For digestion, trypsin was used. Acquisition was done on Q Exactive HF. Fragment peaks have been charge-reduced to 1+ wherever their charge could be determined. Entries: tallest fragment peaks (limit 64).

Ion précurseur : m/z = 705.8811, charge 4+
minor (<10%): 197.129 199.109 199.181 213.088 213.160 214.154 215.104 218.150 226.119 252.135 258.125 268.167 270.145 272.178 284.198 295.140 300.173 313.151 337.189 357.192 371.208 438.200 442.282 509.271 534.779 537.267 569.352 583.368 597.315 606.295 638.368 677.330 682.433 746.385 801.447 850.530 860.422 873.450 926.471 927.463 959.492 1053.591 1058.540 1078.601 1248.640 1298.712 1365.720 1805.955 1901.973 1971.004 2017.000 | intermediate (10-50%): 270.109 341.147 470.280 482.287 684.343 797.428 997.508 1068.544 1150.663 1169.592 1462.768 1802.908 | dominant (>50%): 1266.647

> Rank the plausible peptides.
IVAWIVPAPAPDGAPVPTAAELSDHVAR
Conf.: very strong, 99%

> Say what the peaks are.
197.129: VP internal
199.109: PT internal
213.088: PD internal
213.160: b2
226.119: GAP internal
252.135: PTA-H2O internal
258.125: AW internal
268.167: VPA internal
270.109: PDG internal
270.145: PTA internal
272.178: WI-CO internal
284.198: b3
300.173: WI internal
337.189: PAPA internal
341.147: APDG internal
357.192: VAW internal
371.208: AWI internal
438.200: PAPDG internal
442.282: a4
470.280: b4
482.287: y4
534.779: y10++
537.267: PDGAPV internal
583.368: b5
597.315: y5
682.433: b6
684.343: y6
797.428: y7
850.530: b8
926.471: y8
997.508: y9
1068.544: y10
1169.592: y11
1248.640: y12-H2O
1266.647: y12
1365.720: y13
1462.768: y14
1802.908: y18
1971.004: y20

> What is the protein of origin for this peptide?
Long-chain-fatty-acid--CoA ligase (lcfB7, A0ABY3ZCG6), residues 425 to 452.

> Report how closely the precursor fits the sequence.
Expected m/z 705.8815; deviation -0.6 ppm.